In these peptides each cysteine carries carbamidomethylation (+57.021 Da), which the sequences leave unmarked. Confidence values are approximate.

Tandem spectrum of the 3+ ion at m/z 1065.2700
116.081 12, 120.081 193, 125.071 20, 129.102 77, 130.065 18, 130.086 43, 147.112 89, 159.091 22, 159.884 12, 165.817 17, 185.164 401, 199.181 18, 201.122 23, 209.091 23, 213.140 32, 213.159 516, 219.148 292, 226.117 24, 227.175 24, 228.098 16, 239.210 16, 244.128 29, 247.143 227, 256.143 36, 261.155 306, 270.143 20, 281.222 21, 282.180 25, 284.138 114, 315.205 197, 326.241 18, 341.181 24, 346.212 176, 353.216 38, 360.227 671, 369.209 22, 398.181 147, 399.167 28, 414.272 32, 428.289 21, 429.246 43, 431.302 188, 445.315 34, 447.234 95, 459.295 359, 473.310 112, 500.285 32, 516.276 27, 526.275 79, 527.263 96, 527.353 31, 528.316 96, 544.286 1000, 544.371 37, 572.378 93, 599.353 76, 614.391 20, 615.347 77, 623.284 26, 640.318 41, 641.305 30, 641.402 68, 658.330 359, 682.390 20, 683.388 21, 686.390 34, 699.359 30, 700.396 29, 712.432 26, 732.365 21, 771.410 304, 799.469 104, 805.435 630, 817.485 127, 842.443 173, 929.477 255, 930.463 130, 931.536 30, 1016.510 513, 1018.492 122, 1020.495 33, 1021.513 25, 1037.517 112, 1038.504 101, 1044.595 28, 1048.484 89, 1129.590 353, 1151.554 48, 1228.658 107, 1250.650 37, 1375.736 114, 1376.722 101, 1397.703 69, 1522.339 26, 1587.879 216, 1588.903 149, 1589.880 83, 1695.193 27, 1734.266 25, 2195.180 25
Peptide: TGSREVVSHVIKQGKIVFVLSSALNPWNK
Assignment confidence: 0.90
Elemental formula: C145H237N41O40 | Share of listed intensity explained: 53% | Bond coverage: 13 of 28 | Source protein: 4-hydroxyphenylpyruvate dioxygenase (HPD, P32754) | Measured neutral mass: 3192.788 Da | Residues whose order the peaks leave open: T1-K15, I16-V17
Ion assignments:
- imm. F, 120.081
- y1-H2O, 129.102
- y1-NH3, 130.086
- y1, 147.112
- imm. W, 159.091
- b3-H2O, 228.098
- y2-NH3, 244.128
- y2, 261.155
- internal VFV, 346.212
- internal IVF, 360.227
- internal NPW, 398.181
- y3, 447.234
- internal IVFV, 459.295
- y4-H2O, 526.275
- y4-NH3, 527.263
- y4, 544.286
- y5-NH3, 641.305
- y5, 658.330
- y6, 771.410
- y7, 842.443
- y8, 929.477
- y9, 1016.510
- y10, 1129.590
- y11, 1228.658
- y12, 1375.736
- y14, 1587.879
- b15-H2O, 1588.903
- b15-NH3, 1589.880

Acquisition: Species of origin: Homo sapiens. Note that fragmentation was by HCD.